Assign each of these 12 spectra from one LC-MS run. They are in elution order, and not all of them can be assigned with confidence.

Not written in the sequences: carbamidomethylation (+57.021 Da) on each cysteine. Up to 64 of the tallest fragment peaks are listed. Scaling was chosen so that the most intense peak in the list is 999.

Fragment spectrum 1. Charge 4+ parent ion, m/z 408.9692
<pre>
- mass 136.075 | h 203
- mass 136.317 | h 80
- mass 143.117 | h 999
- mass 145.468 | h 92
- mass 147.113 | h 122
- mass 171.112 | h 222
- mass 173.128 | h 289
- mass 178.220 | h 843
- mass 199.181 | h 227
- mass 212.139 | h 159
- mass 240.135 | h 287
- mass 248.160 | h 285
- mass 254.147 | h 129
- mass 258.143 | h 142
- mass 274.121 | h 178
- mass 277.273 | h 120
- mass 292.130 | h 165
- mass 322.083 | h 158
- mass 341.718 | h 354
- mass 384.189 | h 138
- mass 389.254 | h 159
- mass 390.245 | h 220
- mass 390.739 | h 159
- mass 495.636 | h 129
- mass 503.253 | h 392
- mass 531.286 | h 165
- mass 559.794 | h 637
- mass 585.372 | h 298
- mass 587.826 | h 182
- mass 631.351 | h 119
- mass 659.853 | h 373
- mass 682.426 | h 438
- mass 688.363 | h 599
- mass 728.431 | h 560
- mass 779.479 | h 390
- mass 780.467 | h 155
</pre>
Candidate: GTVGSILDRK[GG]DETK
Reliability: probable
Interpreted peaks:
<pre>
- mass 136.075 | h 203 | ion unknown
- mass 136.317 | h 80 | ion unknown
- mass 143.117 | h 999 | ion unknown
- mass 145.468 | h 92 | ion unknown
- mass 147.113 | h 122 | ion y1
- mass 171.112 | h 222 | ion unknown
- mass 173.128 | h 289 | ion unknown
- mass 178.220 | h 843 | ion unknown
- mass 199.181 | h 227 | ion unknown
- mass 212.139 | h 159 | ion unknown
- mass 240.135 | h 287 | ion b3-H2O
- mass 248.160 | h 285 | ion y2
- mass 254.147 | h 129 | ion unknown
- mass 258.143 | h 142 | ion b3
- mass 274.121 | h 178 | ion unknown
- mass 277.273 | h 120 | ion unknown
- mass 292.130 | h 165 | ion unknown
- mass 322.083 | h 158 | ion unknown
- mass 341.718 | h 354 | ion unknown
- mass 384.189 | h 138 | ion b5-H2O
- mass 389.254 | h 159 | ion unknown
- mass 390.245 | h 220 | ion unknown
- mass 390.739 | h 159 | ion unknown
- mass 495.636 | h 129 | ion unknown
- mass 503.253 | h 392 | ion y7^2+
- mass 531.286 | h 165 | ion unknown
- mass 559.794 | h 637 | ion y8^2+
- mass 585.372 | h 298 | ion unknown
- mass 587.826 | h 182 | ion unknown
- mass 631.351 | h 119 | ion unknown
- mass 659.853 | h 373 | ion y10^2+
- mass 682.426 | h 438 | ion unknown
- mass 688.363 | h 599 | ion y11^2+
- mass 728.431 | h 560 | ion unknown
- mass 779.479 | h 390 | ion unknown
- mass 780.467 | h 155 | ion unknown
</pre>

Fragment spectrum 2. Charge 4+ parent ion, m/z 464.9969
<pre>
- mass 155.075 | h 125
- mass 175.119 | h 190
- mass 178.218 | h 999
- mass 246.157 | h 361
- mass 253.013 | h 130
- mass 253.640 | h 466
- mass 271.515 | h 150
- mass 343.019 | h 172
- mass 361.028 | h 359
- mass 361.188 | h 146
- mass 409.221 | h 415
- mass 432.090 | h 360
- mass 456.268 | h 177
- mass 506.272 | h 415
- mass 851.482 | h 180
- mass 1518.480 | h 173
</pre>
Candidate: K[GG]KYGLFKEENPYAR
Reliability: possible
Other contenders: KK[GG]YGLFKEENPYAR (unlikely); KKYGLFK[GG]EENPYAR (unlikely)
Too few site-determining ions to place the modification firmly.
Interpreted peaks, assuming the first:
<pre>
- mass 155.075 | h 125 | ion unknown
- mass 175.119 | h 190 | ion y1
- mass 178.218 | h 999 | ion unknown
- mass 246.157 | h 361 | ion y2
- mass 253.013 | h 130 | ion unknown
- mass 253.640 | h 466 | ion y4^2+
- mass 271.515 | h 150 | ion unknown
- mass 343.019 | h 172 | ion unknown
- mass 361.028 | h 359 | ion unknown
- mass 361.188 | h 146 | ion unknown
- mass 409.221 | h 415 | ion y3
- mass 432.090 | h 360 | ion unknown
- mass 456.268 | h 177 | ion unknown
- mass 506.272 | h 415 | ion y4
- mass 851.482 | h 180 | ion b6
- mass 1518.480 | h 173 | ion unknown
</pre>

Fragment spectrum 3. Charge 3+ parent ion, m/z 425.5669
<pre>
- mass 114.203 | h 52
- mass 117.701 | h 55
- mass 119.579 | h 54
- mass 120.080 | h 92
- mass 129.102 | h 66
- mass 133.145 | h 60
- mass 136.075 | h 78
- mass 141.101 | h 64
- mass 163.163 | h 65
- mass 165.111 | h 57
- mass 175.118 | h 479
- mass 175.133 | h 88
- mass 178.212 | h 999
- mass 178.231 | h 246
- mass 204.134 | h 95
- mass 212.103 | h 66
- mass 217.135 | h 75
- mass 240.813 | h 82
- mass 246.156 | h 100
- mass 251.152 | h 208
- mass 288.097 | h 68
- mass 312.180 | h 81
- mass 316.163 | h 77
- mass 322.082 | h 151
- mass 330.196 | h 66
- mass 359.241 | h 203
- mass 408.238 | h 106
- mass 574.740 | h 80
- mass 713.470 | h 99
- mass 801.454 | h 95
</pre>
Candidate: QTPFAEK[GG]LAR
Reliability: probable
Interpreted peaks:
<pre>
- mass 114.203 | h 52 | ion unknown
- mass 117.701 | h 55 | ion unknown
- mass 119.579 | h 54 | ion unknown
- mass 120.080 | h 92 | ion imm F
- mass 129.102 | h 66 | ion unknown
- mass 133.145 | h 60 | ion unknown
- mass 136.075 | h 78 | ion unknown
- mass 141.101 | h 64 | ion unknown
- mass 163.163 | h 65 | ion unknown
- mass 165.111 | h 57 | ion unknown
- mass 175.118 | h 479 | ion y1
- mass 175.133 | h 88 | ion unknown
- mass 178.212 | h 999 | ion unknown
- mass 178.231 | h 246 | ion unknown
- mass 204.134 | h 95 | ion unknown
- mass 212.103 | h 66 | ion b2-H2O
- mass 217.135 | h 75 | ion unknown
- mass 240.813 | h 82 | ion unknown
- mass 246.156 | h 100 | ion y2
- mass 251.152 | h 208 | ion unknown
- mass 288.097 | h 68 | ion unknown
- mass 312.180 | h 81 | ion unknown
- mass 316.163 | h 77 | ion unknown
- mass 322.082 | h 151 | ion unknown
- mass 330.196 | h 66 | ion unknown
- mass 359.241 | h 203 | ion y3
- mass 408.238 | h 106 | ion unknown
- mass 574.740 | h 80 | ion unknown
- mass 713.470 | h 99 | ion unknown
- mass 801.454 | h 95 | ion y6
</pre>

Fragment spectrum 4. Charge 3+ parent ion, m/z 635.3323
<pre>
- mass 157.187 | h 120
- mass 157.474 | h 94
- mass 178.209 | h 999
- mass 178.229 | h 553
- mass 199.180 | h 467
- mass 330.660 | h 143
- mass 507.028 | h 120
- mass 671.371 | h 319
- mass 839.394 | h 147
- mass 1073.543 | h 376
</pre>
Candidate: LISETTSVCK[GG]PEQVAK
Reliability: possible
Interpreted peaks:
<pre>
- mass 157.187 | h 120 | ion unknown
- mass 157.474 | h 94 | ion unknown
- mass 178.209 | h 999 | ion unknown
- mass 178.229 | h 553 | ion unknown
- mass 199.180 | h 467 | ion a2
- mass 330.660 | h 143 | ion unknown
- mass 507.028 | h 120 | ion unknown
- mass 671.371 | h 319 | ion y6
- mass 839.394 | h 147 | ion y14^2+
- mass 1073.543 | h 376 | ion y8
</pre>

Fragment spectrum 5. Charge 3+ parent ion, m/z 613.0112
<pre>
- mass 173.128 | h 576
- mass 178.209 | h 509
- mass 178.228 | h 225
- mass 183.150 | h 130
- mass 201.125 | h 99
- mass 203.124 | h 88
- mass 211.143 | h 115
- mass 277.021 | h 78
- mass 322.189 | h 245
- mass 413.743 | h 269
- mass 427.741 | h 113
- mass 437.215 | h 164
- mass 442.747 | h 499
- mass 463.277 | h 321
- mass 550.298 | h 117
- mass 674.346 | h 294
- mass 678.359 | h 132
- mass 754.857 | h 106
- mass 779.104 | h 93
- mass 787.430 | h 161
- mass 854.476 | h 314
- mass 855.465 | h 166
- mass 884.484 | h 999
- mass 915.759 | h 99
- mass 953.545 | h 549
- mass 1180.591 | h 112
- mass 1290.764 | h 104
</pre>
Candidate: KESK[GG]GPIVPLNVADQK
Reliability: possible
Other contenders: K[GG]ESKGPIVPLNVADQK (possible)
Too few site-determining ions to place the modification firmly.
Interpreted peaks, assuming the first:
<pre>
- mass 173.128 | h 576 | ion unknown
- mass 178.209 | h 509 | ion unknown
- mass 178.228 | h 225 | ion unknown
- mass 183.150 | h 130 | ion internal PI-CO
- mass 201.125 | h 99 | ion unknown
- mass 203.124 | h 88 | ion unknown
- mass 211.143 | h 115 | ion internal PI
- mass 277.021 | h 78 | ion unknown
- mass 322.189 | h 245 | ion unknown
- mass 413.743 | h 269 | ion unknown
- mass 427.741 | h 113 | ion b7^2+
- mass 437.215 | h 164 | ion unknown
- mass 442.747 | h 499 | ion y8^2+
- mass 463.277 | h 321 | ion unknown
- mass 550.298 | h 117 | ion unknown
- mass 674.346 | h 294 | ion y6
- mass 678.359 | h 132 | ion unknown
- mass 754.857 | h 106 | ion unknown
- mass 779.104 | h 93 | ion unknown
- mass 787.430 | h 161 | ion y7
- mass 854.476 | h 314 | ion b7
- mass 855.465 | h 166 | ion unknown
- mass 884.484 | h 999 | ion y8
- mass 915.759 | h 99 | ion unknown
- mass 953.545 | h 549 | ion b8
- mass 1180.591 | h 112 | ion unknown
- mass 1290.764 | h 104 | ion unknown
</pre>

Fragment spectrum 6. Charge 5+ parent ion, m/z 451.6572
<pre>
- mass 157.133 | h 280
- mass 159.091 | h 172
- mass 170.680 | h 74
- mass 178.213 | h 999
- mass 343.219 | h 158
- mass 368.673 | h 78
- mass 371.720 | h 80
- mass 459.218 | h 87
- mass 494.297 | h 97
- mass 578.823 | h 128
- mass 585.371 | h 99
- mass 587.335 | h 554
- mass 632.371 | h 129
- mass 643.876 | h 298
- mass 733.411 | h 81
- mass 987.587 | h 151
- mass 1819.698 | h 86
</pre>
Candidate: ALK[GG]AQNDLIWNIKDELKK
Reliability: possible
Interpreted peaks:
<pre>
- mass 157.133 | h 280 | ion a2
- mass 159.091 | h 172 | ion imm W
- mass 170.680 | h 74 | ion unknown
- mass 178.213 | h 999 | ion unknown
- mass 343.219 | h 158 | ion unknown
- mass 368.673 | h 78 | ion unknown
- mass 371.720 | h 80 | ion unknown
- mass 459.218 | h 87 | ion unknown
- mass 494.297 | h 97 | ion y8^2+
- mass 578.823 | h 128 | ion y9-NH3^2+
- mass 585.371 | h 99 | ion unknown
- mass 587.335 | h 554 | ion y9^2+
- mass 632.371 | h 129 | ion y5
- mass 643.876 | h 298 | ion y10^2+
- mass 733.411 | h 81 | ion unknown
- mass 987.587 | h 151 | ion y8
- mass 1819.698 | h 86 | ion unknown
</pre>

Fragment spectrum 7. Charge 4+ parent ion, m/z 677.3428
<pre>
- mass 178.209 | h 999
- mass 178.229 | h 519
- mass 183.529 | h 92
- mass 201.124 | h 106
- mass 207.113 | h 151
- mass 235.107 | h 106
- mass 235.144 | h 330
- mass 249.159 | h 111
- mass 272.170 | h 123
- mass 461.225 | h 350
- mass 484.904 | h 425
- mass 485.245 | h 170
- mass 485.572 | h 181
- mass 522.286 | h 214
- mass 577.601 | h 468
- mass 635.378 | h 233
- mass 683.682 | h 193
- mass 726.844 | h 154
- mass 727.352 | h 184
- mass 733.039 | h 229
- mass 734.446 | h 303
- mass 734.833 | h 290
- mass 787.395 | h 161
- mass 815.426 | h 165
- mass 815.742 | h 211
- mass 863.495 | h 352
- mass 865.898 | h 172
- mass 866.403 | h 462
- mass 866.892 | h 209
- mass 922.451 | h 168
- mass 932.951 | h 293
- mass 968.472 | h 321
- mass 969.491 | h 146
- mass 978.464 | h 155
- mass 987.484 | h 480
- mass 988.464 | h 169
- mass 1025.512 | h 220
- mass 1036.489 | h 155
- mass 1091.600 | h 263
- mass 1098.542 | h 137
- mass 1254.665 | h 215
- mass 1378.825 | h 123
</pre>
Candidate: YVK[GG]NTHATTHNAYDLEVIDIFK
Reliability: probable
Interpreted peaks:
<pre>
- mass 178.209 | h 999 | ion unknown
- mass 178.229 | h 519 | ion unknown
- mass 183.529 | h 92 | ion unknown
- mass 201.124 | h 106 | ion unknown
- mass 207.113 | h 151 | ion unknown
- mass 235.107 | h 106 | ion unknown
- mass 235.144 | h 330 | ion a2
- mass 249.159 | h 111 | ion unknown
- mass 272.170 | h 123 | ion unknown
- mass 461.225 | h 350 | ion b11^3+
- mass 484.904 | h 425 | ion b12^3+
- mass 485.245 | h 170 | ion unknown
- mass 485.572 | h 181 | ion unknown
- mass 522.286 | h 214 | ion y4
- mass 577.601 | h 468 | ion b14^3+
- mass 635.378 | h 233 | ion y5
- mass 683.682 | h 193 | ion unknown
- mass 726.844 | h 154 | ion unknown
- mass 727.352 | h 184 | ion unknown
- mass 733.039 | h 229 | ion unknown
- mass 734.446 | h 303 | ion y6
- mass 734.833 | h 290 | ion unknown
- mass 787.395 | h 161 | ion unknown
- mass 815.426 | h 165 | ion unknown
- mass 815.742 | h 211 | ion unknown
- mass 863.495 | h 352 | ion y7
- mass 865.898 | h 172 | ion b14^2+
- mass 866.403 | h 462 | ion unknown
- mass 866.892 | h 209 | ion unknown
- mass 922.451 | h 168 | ion b15^2+
- mass 932.951 | h 293 | ion unknown
- mass 968.472 | h 321 | ion unknown
- mass 969.491 | h 146 | ion unknown
- mass 978.464 | h 155 | ion unknown
- mass 987.484 | h 480 | ion unknown
- mass 988.464 | h 169 | ion unknown
- mass 1025.512 | h 220 | ion unknown
- mass 1036.489 | h 155 | ion b17^2+
- mass 1091.600 | h 263 | ion y9
- mass 1098.542 | h 137 | ion unknown
- mass 1254.665 | h 215 | ion y10
- mass 1378.825 | h 123 | ion unknown
</pre>

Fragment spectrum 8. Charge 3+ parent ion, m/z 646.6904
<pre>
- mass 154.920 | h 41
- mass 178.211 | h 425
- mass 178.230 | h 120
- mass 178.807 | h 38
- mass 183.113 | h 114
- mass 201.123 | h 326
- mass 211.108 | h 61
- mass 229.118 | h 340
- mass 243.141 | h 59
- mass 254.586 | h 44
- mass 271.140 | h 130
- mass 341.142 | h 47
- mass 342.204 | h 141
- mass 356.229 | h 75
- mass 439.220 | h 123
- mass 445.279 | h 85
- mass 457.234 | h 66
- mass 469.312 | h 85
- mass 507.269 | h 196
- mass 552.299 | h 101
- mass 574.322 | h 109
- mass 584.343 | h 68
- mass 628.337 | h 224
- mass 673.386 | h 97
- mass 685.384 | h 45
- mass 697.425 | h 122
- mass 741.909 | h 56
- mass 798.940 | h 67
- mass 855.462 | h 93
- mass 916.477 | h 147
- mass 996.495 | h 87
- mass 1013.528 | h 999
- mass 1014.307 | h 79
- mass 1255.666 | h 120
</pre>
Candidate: EVIDLLK[GG]PDQVEGIQK
Reliability: confident
Interpreted peaks:
<pre>
- mass 154.920 | h 41 | ion unknown
- mass 178.211 | h 425 | ion unknown
- mass 178.230 | h 120 | ion unknown
- mass 178.807 | h 38 | ion unknown
- mass 183.113 | h 114 | ion unknown
- mass 201.123 | h 326 | ion a2
- mass 211.108 | h 61 | ion b2-H2O
- mass 229.118 | h 340 | ion b2
- mass 243.141 | h 59 | ion unknown
- mass 254.586 | h 44 | ion unknown
- mass 271.140 | h 130 | ion unknown
- mass 341.142 | h 47 | ion unknown
- mass 342.204 | h 141 | ion b3
- mass 356.229 | h 75 | ion internal LK[GG]
- mass 439.220 | h 123 | ion b4-H2O
- mass 445.279 | h 85 | ion y4
- mass 457.234 | h 66 | ion b4
- mass 469.312 | h 85 | ion internal LLK[GG]
- mass 507.269 | h 196 | ion y9^2+
- mass 552.299 | h 101 | ion b5-H2O
- mass 574.322 | h 109 | ion y5
- mass 584.343 | h 68 | ion internal DLLK[GG]
- mass 628.337 | h 224 | ion y10^2+
- mass 673.386 | h 97 | ion y6
- mass 685.384 | h 45 | ion unknown
- mass 697.425 | h 122 | ion unknown
- mass 741.909 | h 56 | ion unknown
- mass 798.940 | h 67 | ion y13^2+
- mass 855.462 | h 93 | ion unknown
- mass 916.477 | h 147 | ion y8
- mass 996.495 | h 87 | ion y9-NH3
- mass 1013.528 | h 999 | ion y9
- mass 1014.307 | h 79 | ion unknown
- mass 1255.666 | h 120 | ion y10
</pre>

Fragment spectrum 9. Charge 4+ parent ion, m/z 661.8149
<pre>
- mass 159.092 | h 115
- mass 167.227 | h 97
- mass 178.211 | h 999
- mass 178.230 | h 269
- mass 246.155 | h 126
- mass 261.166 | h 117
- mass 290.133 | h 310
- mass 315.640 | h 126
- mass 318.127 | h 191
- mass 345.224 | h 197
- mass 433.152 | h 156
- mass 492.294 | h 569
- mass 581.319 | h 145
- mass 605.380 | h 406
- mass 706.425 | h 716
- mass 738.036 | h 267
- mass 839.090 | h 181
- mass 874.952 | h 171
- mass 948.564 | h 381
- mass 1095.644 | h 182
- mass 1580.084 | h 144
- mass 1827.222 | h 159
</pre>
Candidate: MWDPHNDPNAQGDAFK[GG]TLFVAR
Reliability: probable
Interpreted peaks:
<pre>
- mass 159.092 | h 115 | ion imm W
- mass 167.227 | h 97 | ion unknown
- mass 178.211 | h 999 | ion unknown
- mass 178.230 | h 269 | ion unknown
- mass 246.155 | h 126 | ion y2
- mass 261.166 | h 117 | ion unknown
- mass 290.133 | h 310 | ion a2
- mass 315.640 | h 126 | ion unknown
- mass 318.127 | h 191 | ion b2
- mass 345.224 | h 197 | ion y3
- mass 433.152 | h 156 | ion b3
- mass 492.294 | h 569 | ion y4
- mass 581.319 | h 145 | ion unknown
- mass 605.380 | h 406 | ion y5
- mass 706.425 | h 716 | ion y6
- mass 738.036 | h 267 | ion y19^3+
- mass 839.090 | h 181 | ion unknown
- mass 874.952 | h 171 | ion y15^2+
- mass 948.564 | h 381 | ion y7
- mass 1095.644 | h 182 | ion y8
- mass 1580.084 | h 144 | ion unknown
- mass 1827.222 | h 159 | ion unknown
</pre>

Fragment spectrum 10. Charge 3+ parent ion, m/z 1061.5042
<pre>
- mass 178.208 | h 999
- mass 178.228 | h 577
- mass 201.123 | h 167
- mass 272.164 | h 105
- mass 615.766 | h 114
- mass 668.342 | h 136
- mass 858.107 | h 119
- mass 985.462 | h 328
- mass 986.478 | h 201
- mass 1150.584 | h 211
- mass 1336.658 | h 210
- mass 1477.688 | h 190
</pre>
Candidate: VEPWK[GG]EQFFESYYGQSSGLSLEDSKK
Reliability: possible
Interpreted peaks:
<pre>
- mass 178.208 | h 999 | ion unknown
- mass 178.228 | h 577 | ion unknown
- mass 201.123 | h 167 | ion a2
- mass 272.164 | h 105 | ion unknown
- mass 615.766 | h 114 | ion unknown
- mass 668.342 | h 136 | ion y13^2+
- mass 858.107 | h 119 | ion unknown
- mass 985.462 | h 328 | ion y24^3+
- mass 986.478 | h 201 | ion unknown
- mass 1150.584 | h 211 | ion y11
- mass 1336.658 | h 210 | ion unknown
- mass 1477.688 | h 190 | ion y24^2+
</pre>

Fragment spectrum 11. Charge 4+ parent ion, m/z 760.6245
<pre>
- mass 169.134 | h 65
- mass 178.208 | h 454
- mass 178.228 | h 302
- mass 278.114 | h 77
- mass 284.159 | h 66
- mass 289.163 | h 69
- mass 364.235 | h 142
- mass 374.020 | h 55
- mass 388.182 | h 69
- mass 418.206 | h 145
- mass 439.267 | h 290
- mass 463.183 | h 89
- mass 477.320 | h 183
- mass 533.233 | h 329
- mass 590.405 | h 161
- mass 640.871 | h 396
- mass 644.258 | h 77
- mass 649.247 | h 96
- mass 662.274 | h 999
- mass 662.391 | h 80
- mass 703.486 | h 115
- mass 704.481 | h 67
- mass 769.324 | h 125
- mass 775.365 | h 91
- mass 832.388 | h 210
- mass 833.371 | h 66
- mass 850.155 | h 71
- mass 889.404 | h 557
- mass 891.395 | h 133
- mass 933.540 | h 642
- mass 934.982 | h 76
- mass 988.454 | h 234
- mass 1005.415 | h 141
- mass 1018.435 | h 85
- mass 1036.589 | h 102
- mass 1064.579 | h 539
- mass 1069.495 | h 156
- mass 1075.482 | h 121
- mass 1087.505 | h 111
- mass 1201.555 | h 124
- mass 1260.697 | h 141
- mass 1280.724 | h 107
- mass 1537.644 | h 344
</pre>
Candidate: LLHLLLDDMPVK[GG]PYSDGEGGIEDENR
Reliability: confident
Interpreted peaks:
<pre>
- mass 169.134 | h 65 | ion unknown
- mass 178.208 | h 454 | ion unknown
- mass 178.228 | h 302 | ion unknown
- mass 278.114 | h 77 | ion unknown
- mass 284.159 | h 66 | ion unknown
- mass 289.163 | h 69 | ion y2
- mass 364.235 | h 142 | ion b3
- mass 374.020 | h 55 | ion unknown
- mass 388.182 | h 69 | ion y6^2+
- mass 418.206 | h 145 | ion y3
- mass 439.267 | h 290 | ion internal PVK[GG]
- mass 463.183 | h 89 | ion internal PYSD
- mass 477.320 | h 183 | ion b4
- mass 533.233 | h 329 | ion y4
- mass 590.405 | h 161 | ion b5
- mass 640.871 | h 396 | ion unknown
- mass 644.258 | h 77 | ion y5-H2O
- mass 649.247 | h 96 | ion internal PYSDGE
- mass 662.274 | h 999 | ion y5
- mass 662.391 | h 80 | ion unknown
- mass 703.486 | h 115 | ion b6
- mass 704.481 | h 67 | ion unknown
- mass 769.324 | h 125 | ion y14^2+
- mass 775.365 | h 91 | ion y6
- mass 832.388 | h 210 | ion y7
- mass 833.371 | h 66 | ion unknown
- mass 850.155 | h 71 | ion unknown
- mass 889.404 | h 557 | ion y8
- mass 891.395 | h 133 | ion unknown
- mass 933.540 | h 642 | ion b8
- mass 934.982 | h 76 | ion unknown
- mass 988.454 | h 234 | ion y17^2+
- mass 1005.415 | h 141 | ion unknown
- mass 1018.435 | h 85 | ion y9
- mass 1036.589 | h 102 | ion a9
- mass 1064.579 | h 539 | ion b9
- mass 1069.495 | h 156 | ion unknown
- mass 1075.482 | h 121 | ion y10
- mass 1087.505 | h 111 | ion unknown
- mass 1201.555 | h 124 | ion unknown
- mass 1260.697 | h 141 | ion b11
- mass 1280.724 | h 107 | ion unknown
- mass 1537.644 | h 344 | ion y14
</pre>

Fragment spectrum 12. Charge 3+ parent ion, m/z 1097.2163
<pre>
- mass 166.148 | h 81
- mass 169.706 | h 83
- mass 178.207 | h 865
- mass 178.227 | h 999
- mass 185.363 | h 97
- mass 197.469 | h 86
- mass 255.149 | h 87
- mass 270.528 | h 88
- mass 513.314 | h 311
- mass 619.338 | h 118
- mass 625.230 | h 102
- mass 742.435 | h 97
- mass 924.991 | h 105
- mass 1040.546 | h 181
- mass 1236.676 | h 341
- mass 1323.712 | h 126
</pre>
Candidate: MLK[GG]DAFSLLAYSDPWNSPVGNQLDPIQR
Reliability: possible
Interpreted peaks:
<pre>
- mass 166.148 | h 81 | ion unknown
- mass 169.706 | h 83 | ion unknown
- mass 178.207 | h 865 | ion unknown
- mass 178.227 | h 999 | ion unknown
- mass 185.363 | h 97 | ion unknown
- mass 197.469 | h 86 | ion unknown
- mass 255.149 | h 87 | ion unknown
- mass 270.528 | h 88 | ion unknown
- mass 513.314 | h 311 | ion y4
- mass 619.338 | h 118 | ion unknown
- mass 625.230 | h 102 | ion unknown
- mass 742.435 | h 97 | ion unknown
- mass 924.991 | h 105 | ion unknown
- mass 1040.546 | h 181 | ion y9
- mass 1236.676 | h 341 | ion y11
- mass 1323.712 | h 126 | ion y12
</pre>

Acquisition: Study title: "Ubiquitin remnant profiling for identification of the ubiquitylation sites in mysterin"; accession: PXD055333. Organism: Homo sapiens. The study maps ubiquitylation sites in the ubiquitin ligase mysterin by ubiquitin remnant (K-ε-GG) profiling. HEK293T cells transiently expressed FLAG-tagged wild-type mysterin or its RING finger, RZ finger, ATPase, or combined mutants, or an empty mock control, each in duplicate. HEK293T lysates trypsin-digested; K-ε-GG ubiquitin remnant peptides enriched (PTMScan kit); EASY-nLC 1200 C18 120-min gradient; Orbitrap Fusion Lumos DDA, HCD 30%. The sample: strain: HEK293T; material: cells; extract: K-ε-GG ubiquitin remnant peptide enrichment. Cleavage enzyme: trypsin. How were the spectra acquired? On Orbitrap Fusion Lumos, using HCD.